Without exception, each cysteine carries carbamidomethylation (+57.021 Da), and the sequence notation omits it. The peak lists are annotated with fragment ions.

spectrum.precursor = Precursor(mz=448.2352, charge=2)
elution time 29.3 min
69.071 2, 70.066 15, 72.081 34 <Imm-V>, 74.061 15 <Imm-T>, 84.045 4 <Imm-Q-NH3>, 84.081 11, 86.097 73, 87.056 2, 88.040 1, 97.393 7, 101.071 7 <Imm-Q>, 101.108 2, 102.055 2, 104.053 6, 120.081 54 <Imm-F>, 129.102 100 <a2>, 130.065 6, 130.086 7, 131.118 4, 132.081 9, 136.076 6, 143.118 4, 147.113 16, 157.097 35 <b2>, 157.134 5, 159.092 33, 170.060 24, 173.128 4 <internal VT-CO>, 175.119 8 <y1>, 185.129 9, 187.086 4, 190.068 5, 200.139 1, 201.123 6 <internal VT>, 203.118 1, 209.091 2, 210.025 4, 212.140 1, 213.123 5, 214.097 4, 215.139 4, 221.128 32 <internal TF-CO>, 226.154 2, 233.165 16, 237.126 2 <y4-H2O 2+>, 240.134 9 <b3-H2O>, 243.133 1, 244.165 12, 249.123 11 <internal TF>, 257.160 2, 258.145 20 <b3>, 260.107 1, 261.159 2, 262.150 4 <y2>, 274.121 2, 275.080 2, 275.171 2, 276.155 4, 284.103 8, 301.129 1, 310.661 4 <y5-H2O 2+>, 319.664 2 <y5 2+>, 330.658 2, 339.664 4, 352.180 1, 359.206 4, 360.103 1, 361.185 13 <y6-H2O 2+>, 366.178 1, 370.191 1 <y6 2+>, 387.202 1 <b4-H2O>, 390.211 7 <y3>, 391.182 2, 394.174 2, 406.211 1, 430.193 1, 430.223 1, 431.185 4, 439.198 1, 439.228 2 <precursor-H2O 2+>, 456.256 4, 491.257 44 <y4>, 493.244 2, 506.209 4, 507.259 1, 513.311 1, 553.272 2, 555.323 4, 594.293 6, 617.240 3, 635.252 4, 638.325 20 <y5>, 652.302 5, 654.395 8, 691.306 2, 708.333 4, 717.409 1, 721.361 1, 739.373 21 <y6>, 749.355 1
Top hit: GVTFTQSR
Probability: 0.99
Molecular formula: C38H62N12O13
Calculated monoisotopic mass: 894.4559 Da
Precursor mass error: -0.1 ppm
Matched intensity: 53%
Backbone bonds with an ion: 6 of 7
Neutral mass: 894.456 Da
Stretches of unproven order: G1-V2

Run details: Organism(s): Porites lobata. Coral host S9 fraction in 6 M urea, centrifuged to remove zooxanthellae; reduced, alkylated, trypsin-digested; nanoLC C18 (5-35% acetonitrile, 90 min) on Q Exactive, top-20 DDA, triplicate injections, QC every 5th injection. Sample details: material: coral fragment; extract: host S9 post-mitochondrial protein fraction, tryptic digest. The protein sample was treated with trypsin for digestion. Run on Q Exactive, fragmented with HCD.